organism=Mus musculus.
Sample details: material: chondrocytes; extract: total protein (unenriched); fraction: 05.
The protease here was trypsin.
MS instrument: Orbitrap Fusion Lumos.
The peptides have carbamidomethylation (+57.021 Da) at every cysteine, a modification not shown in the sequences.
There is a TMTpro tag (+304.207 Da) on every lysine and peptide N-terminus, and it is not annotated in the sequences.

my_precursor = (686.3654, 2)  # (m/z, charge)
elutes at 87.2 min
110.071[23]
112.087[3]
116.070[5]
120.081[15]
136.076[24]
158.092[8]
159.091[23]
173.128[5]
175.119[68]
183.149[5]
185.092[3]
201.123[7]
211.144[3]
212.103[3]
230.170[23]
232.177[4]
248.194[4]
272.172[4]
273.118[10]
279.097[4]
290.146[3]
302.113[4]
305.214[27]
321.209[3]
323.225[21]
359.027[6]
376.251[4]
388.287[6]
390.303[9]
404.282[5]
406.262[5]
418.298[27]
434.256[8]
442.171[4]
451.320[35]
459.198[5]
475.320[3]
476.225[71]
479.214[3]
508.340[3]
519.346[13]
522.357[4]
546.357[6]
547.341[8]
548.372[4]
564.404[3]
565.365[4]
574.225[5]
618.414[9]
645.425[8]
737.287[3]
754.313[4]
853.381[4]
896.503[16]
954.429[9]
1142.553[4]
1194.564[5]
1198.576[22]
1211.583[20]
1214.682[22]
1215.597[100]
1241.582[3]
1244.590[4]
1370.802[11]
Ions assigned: 112.09 (imm R-NH3), 136.08 (imm Y), 158.09 (y1-NH3), 159.09 (imm W), 175.12 (y1), 273.12 (y2-NH3), 290.15 (y2), 305.21 (cleaved tag), 390.30 (a1), 418.30 (b1), 459.20 (y3-NH3), 476.23 (y3), 479.21 (int TVYD), 519.35 (b2), 574.23 (y4-NH3), 618.41 (b3), 737.29 (y5-NH3), 754.31 (y5), 853.38 (y6), 896.50 (b5), 954.43 (y7)
Top hit: LTVYDWDR
Conf.: confident
Modified residues: only the fixed ones | Molecular formula: C57[13C]7H95N13[15N]2O18 | Calculated monoisotopic mass: 1370.7155 Da | Precursor error: +0.5 ppm | Matched intensity: 44% | Cleavages seen: 6 of 7 | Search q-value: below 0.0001 | Source protein: Myoferlin (Myof, Q69ZN7) | Residues: 440-447 | Observed mass: 1370.716 Da | Residues whose order the peaks leave open: Y4-D5